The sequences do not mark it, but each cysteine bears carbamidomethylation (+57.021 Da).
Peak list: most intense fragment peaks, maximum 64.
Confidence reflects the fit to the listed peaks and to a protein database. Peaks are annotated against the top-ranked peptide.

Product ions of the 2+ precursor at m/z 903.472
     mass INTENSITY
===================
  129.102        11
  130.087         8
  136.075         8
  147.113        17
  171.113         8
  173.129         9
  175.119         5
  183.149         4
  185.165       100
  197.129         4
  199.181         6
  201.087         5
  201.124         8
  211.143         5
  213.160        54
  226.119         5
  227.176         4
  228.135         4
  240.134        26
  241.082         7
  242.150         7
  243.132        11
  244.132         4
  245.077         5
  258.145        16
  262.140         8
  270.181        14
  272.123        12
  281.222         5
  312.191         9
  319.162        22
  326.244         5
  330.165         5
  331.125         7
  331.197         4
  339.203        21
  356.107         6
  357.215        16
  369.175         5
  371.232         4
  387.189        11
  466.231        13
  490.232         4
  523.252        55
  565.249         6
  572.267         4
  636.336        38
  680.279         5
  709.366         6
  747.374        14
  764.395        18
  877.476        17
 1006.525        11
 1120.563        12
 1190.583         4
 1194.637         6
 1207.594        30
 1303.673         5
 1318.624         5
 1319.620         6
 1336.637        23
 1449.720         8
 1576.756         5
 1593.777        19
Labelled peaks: [(129.10, "y1-H2O"), (130.09, "y1-NH3"), (147.11, "y1"), (171.11, "IG internal"), (173.13, "SL-CO internal"), (185.17, "a2"), (201.12, "SL internal"), (213.16, "b2"), (240.13, "IGS-H2O internal"), (242.15, "LQ internal"), (243.13, "LE internal"), (244.13, "y2-H2O"), (258.15, "IGS internal"), (262.14, "y2"), (270.18, "b3"), (319.16, "y3"), (330.17, "SLE internal"), (331.13, "ESN internal"), (339.20, "b4-H2O"), (357.22, "b4"), (371.23, "IGSL internal"), (387.19, "GSLE internal"), (466.23, "y4"), (523.25, "y5"), (636.34, "y6"), (747.37, "y7-NH3"), (764.40, "y7"), (877.48, "y8"), (1006.53, "y9"), (1120.56, "y10"), (1190.58, "y11-NH3"), (1207.59, "y11"), (1318.62, "y12-H2O"), (1319.62, "y12-NH3"), (1336.64, "y12"), (1449.72, "y13"), (1576.76, "y15-NH3"), (1593.78, "y15")]
Best candidate: VIGSLESNELQLGFGDK
Probability: 0.99
Runners-up: n/a
Calculated mass: 1804.9207 Da
Organism: Caenorhabditis elegans

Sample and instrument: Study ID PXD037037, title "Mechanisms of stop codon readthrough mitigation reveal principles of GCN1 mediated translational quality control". Species in the dataset: Caenorhabditis elegans and Homo sapiens. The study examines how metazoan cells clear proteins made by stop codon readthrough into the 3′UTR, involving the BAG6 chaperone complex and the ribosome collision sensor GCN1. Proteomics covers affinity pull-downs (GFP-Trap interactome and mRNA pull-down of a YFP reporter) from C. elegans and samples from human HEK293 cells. Protein digestion was performed with trypsin. The measurements used Q Exactive HF as the mass spectrometer and HCD for fragmentation.